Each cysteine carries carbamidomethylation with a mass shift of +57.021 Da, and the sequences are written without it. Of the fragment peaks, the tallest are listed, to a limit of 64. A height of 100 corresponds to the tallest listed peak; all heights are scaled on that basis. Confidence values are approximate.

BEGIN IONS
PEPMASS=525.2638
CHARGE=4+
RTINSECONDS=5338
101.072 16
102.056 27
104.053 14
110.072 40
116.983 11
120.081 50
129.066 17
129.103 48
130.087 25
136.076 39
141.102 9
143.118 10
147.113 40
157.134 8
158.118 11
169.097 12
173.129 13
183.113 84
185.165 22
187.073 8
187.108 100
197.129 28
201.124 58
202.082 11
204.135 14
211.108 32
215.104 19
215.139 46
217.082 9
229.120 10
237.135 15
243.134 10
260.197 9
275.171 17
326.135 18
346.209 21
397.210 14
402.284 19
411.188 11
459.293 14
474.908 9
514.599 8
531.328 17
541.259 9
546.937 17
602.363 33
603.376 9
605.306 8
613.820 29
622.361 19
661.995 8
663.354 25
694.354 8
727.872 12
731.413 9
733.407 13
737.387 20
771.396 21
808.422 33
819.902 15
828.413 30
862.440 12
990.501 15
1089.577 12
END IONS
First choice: EVDVNSEVHVQEMAEVRK - high
Elemental formula: C87H144N26O32S
Calculated monoisotopic mass: 2097.0161 Da
Error: +4.8 ppm
Intensity explained: 44%
Source protein: Protein FAM185A (FAM185A, Q8N0U4)
Position in protein: 331-348
Observed mass: 2097.026 Da
Explained peaks: {"y1": 147.113, "y3": 402.284, "y4": 531.328, "y5": 602.363, "y6": 733.407, "y7": 862.440, "y8": 990.501, "y9": 1089.577, "y10^2+": 613.820, "y11^2+": 663.354, "y12^2+": 727.872, "y13^2+": 771.396, "y13^3+": 514.599, "y14^2+": 828.413, "b2": 229.120, "y1-H2O": 129.103, "y1-NH3": 130.087, "y10-NH3^2+": 605.306, "y14-NH3^2+": 819.902, "b2-H2O": 211.108, "b3-H2O": 326.135, "a1": 102.056, "a2": 201.124, "imm. Q": 101.072, "imm. M": 104.053, "imm. H": 110.072}

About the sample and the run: The sample under study is from Homo sapiens. Experimental condition: method: Q Exactive, LC-MS/MS. The proteins had been digested by trypsin. The technique used to fragment the peptides was HCD.